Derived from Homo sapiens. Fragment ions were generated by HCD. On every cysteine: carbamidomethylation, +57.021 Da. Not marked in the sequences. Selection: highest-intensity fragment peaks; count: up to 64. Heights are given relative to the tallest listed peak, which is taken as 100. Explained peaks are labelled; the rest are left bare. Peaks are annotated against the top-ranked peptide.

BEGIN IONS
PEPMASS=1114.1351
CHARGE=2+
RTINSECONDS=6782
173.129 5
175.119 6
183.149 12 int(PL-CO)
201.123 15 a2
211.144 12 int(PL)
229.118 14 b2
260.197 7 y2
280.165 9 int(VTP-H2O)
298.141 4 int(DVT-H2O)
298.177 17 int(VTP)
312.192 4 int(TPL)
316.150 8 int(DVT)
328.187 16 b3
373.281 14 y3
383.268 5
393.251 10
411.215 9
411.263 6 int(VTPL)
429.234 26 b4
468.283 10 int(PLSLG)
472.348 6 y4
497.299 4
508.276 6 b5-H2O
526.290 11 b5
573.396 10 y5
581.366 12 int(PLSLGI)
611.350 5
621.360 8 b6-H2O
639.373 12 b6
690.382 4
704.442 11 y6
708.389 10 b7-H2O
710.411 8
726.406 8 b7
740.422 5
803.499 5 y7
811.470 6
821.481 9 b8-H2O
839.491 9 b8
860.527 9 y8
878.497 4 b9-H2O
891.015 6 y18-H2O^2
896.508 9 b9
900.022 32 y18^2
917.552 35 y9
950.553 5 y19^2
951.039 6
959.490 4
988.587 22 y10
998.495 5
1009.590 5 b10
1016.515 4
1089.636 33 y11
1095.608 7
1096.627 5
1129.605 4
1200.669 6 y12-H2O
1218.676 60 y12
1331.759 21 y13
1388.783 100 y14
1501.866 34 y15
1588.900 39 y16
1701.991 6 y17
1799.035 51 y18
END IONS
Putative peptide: LDVTPLSLGIETAGGVMTVLIK (0.99)
Modified residues: none
Formula: C100H175N23O31S
Calculated monoisotopic mass: 2226.2545 Da
Cleavages seen: 19 of 21
Species: Homo sapiens
Neutral mass: 2226.256 Da
Order taken from the database: L1-D2, I21-K22